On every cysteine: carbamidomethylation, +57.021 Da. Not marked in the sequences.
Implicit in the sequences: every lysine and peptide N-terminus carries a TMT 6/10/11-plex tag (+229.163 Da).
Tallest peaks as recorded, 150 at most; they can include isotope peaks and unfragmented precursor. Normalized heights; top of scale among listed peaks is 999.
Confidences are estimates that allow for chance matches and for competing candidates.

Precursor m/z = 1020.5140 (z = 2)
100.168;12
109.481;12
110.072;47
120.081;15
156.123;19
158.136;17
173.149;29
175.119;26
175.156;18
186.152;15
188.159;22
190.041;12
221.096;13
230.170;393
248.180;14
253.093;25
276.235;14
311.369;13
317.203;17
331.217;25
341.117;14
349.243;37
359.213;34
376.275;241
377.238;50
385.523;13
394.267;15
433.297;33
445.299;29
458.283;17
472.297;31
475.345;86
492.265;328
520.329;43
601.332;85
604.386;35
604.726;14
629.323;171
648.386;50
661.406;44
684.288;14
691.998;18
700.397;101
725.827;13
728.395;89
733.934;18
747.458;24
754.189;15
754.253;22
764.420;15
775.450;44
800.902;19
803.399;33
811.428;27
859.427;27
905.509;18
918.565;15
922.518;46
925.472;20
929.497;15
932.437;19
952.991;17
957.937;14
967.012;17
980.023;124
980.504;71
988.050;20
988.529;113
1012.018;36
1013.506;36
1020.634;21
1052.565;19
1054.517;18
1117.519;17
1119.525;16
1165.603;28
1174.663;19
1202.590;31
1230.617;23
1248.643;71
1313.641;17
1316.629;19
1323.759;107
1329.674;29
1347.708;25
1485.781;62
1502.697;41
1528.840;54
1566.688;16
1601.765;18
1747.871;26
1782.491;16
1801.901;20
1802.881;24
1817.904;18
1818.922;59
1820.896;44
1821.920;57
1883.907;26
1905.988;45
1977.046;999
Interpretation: FDHVM(ox)NEFNGEVK
Confidence: firm, 99%
Calculated monoisotopic mass: 2039.0188 Da
Mass error: -2.6 ppm
Cleavages seen: 11 of 12
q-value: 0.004
Protein: Peptidyl-tRNA hydrolase (pth, Q6YP15)
Residues: 178-190
Ions assigned: y1 (376.275), y2 (475.345), y3 (604.386), y4 (661.406), y5 (775.450), y6 (922.518), y8 (1165.603), b1 (377.238), b2 (492.265), b3 (629.323), b4 (728.395), y9-CH4SO (1248.643), y10-CH4SO (1347.708), b5-CH4SO (811.428), b6-CH4SO (925.472), b7-CH4SO (1054.517), a1 (349.243), a3 (601.332), a4 (700.397), immonium H (110.072), immonium F (120.081), cleaved tag (230.170)

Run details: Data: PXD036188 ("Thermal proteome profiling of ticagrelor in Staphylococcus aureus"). Material from Staphylococcus aureus was analysed. Sample conditions: tmt mix: ticagrelor doses and temperatures (2D thermal proteome profiling). Peptides were generated by digestion with trypsin. Acquired on Q Exactive.